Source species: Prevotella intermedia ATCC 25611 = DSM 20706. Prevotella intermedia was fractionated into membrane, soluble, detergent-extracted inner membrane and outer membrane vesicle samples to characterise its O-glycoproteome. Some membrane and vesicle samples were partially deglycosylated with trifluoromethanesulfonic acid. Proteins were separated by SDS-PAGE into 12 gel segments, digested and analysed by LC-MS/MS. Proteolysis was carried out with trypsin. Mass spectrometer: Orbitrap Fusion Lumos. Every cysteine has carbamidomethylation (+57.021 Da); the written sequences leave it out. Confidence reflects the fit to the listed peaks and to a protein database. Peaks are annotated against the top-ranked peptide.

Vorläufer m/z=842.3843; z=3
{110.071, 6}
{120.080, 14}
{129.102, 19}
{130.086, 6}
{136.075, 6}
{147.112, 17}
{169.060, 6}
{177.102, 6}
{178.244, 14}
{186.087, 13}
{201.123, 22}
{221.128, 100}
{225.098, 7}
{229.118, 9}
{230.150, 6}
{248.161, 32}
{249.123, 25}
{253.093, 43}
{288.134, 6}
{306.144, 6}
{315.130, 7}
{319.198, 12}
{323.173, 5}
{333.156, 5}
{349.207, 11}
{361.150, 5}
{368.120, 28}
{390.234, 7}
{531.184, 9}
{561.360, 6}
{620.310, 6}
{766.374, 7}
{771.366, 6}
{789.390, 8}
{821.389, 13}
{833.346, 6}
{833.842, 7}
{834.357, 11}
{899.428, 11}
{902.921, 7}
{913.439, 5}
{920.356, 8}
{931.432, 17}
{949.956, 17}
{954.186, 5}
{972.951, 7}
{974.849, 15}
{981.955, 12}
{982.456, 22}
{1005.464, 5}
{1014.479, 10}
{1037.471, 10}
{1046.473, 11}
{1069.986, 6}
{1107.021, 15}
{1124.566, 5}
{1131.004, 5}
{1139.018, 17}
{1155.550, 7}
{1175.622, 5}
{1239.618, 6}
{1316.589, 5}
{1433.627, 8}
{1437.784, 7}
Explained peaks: 147.112 is y1 +K, 248.161 is y2 +T, 349.207 is y3 +T, 1239.618 is y10, 620.310 is y10++, 821.389 is y13++ +TWD, 902.921 is y14++ +Y, 931.432 is y15++ +G, 981.955 is y16++ +T, 1046.473 is y17++ +E, 1139.018 is y19++ +GQ, 249.123 is b2 +TF, 306.144 is b3 +G, 129.102 is y1-H2O, 130.086 is y1-NH3, 230.150 is y2-H2O, 1175.622 is y10-CH4SO, 789.390 is y13-CH4SO++, 899.428 is y15-CH4SO++, 949.956 is y16-CH4SO++, 972.951 is y16-H2O++, 1014.479 is y17-CH4SO++, 1037.471 is y17-H2O++, 1107.021 is y19-CH4SO++, 288.134 is b3-H2O, 221.128 is a2, 186.087 is internal GQ, 315.130 is internal GQE, 333.156 is internal FGQ, 120.080 is imm F, 136.075 is imm Y, 982.456 is y16++ isotope
Putative peptide: TFGQETGYTWDNRPM(ox)FTQTTK
Probability: 0.99
Mods: oxidation on M15; Formula: C111H161N29O37S; Calculated monoisotopic mass: 2524.1329 Da; Explained intensity: 61%; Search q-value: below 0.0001